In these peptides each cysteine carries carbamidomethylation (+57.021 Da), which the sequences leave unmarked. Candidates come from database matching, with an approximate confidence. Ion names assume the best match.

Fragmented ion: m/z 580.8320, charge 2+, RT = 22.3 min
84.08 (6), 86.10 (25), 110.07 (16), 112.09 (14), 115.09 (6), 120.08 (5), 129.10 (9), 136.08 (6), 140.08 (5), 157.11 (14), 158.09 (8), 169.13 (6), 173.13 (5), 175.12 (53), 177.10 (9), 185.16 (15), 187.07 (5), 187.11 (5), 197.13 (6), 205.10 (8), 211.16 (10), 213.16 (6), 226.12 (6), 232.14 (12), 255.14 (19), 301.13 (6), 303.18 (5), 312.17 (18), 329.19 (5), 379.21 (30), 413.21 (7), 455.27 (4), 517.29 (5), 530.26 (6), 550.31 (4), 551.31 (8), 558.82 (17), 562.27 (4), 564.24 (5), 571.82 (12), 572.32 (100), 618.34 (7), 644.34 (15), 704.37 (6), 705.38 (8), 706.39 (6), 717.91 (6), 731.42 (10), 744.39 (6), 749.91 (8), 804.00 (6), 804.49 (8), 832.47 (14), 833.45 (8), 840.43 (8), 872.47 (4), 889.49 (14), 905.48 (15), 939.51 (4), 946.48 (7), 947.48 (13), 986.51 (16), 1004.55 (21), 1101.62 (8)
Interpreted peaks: Imm-L/I (86.10), Imm-R-NH3 (112.09), Imm-Y (136.08), y1-H2O+ (157.11), y1-NH3+ (158.09), y1+ (175.12), y2-NH3+ (255.14), y3-NH3+ (312.17), y3+ (329.19), y4-NH3+ (413.21), b4+ (455.27), p-H2O++ (571.82), p-NH3++ (572.32), b5+ (618.34), y6+ (706.39), b6+ (731.42), b7+ (832.47), b8-NH3+ (872.47), b8+ (889.49), y8+ (905.48), y9+ (1004.55)
First choice: RVAQYLTGPR 99%
Elemental formula: C51H85N17O14
Precursor mass error: +2.8 ppm
Cleavages seen: 8 of 9
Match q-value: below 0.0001
Protein match: Glucose-1-phosphate cytidylyltransferase (CDP-glucose pyrophosphorylase) (FRAAL6241, Q0RCG1)
Location: 130-139
Measured neutral mass: 1159.649 Da
Residues the ladder does not order: A3-Q4

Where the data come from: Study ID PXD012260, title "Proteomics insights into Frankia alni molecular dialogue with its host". Species of origin: Frankia alni ACN14a. The sample: strain: ACN14a. enzyme=trypsin. Instrument = Q Exactive.